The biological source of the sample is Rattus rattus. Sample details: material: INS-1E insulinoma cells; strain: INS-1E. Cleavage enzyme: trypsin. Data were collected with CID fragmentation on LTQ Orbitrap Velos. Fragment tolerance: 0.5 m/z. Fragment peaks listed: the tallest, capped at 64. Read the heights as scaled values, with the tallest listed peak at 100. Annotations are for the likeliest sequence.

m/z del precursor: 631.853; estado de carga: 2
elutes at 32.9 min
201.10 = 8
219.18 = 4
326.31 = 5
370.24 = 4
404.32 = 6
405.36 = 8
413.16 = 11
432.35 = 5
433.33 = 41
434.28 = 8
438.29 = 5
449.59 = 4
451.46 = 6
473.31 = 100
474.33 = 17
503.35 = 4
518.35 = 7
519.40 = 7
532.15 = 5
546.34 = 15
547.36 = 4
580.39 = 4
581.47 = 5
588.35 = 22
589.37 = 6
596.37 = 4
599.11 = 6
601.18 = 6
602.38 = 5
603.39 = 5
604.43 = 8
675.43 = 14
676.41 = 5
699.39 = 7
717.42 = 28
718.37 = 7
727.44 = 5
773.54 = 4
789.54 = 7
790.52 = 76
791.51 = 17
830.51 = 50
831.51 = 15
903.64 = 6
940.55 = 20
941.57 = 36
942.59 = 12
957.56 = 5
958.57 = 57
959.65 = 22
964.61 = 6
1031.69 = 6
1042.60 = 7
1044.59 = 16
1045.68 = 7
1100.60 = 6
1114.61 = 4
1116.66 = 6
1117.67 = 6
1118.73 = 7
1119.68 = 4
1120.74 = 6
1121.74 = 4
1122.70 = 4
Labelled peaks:
m/z 405.36: a_1
m/z 433.33: b_1
m/z 434.28: b_1 isotope
m/z 473.31: y_4
m/z 474.33: y_4 isotope
m/z 518.35: a_2
m/z 546.34: b_2
m/z 547.36: b_2 isotope
m/z 588.35: y_5
m/z 589.37: y_5 isotope
m/z 675.43: b_3
m/z 676.41: b_3 isotope
m/z 699.39: y_6-H2O
m/z 717.42: y_6
m/z 718.37: y_6 isotope
m/z 773.54: b_4-NH3
m/z 790.52: b_4
m/z 791.51: b_4 isotope
m/z 830.51: y_7
m/z 831.51: y_7 isotope
m/z 903.64: b_5
m/z 1031.69: b_6
Best hit: (itraq8)-QIEDLQGR
ID confidence: almost certain
Other candidates: none in contention
Modifications: an iTRAQ 8-plex tag on the N-terminus
Chemical formula: C46[13C]7H91N16[15N]O18
Measured neutral mass: 1261.691 Da
Residues whose order the peaks leave open: G7-R8